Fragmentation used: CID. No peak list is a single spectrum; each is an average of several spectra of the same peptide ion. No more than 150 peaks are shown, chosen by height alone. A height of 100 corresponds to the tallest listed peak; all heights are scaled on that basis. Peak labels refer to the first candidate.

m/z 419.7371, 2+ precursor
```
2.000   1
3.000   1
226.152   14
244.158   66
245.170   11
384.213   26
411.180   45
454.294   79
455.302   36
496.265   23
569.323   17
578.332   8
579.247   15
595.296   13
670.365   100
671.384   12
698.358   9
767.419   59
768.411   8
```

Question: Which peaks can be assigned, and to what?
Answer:
y2 +PK 244.158
y4 +PL 454.294
y5 +D 569.323
y6 +T 670.365
y7 +P 767.419
y7++ 384.213
b6 595.296
y2-H2O 226.152
internal-PTDP 411.180
y4 iso1 455.302
y7 iso1 768.411

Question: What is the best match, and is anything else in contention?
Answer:
1) APTDPLPK (confidence 99%)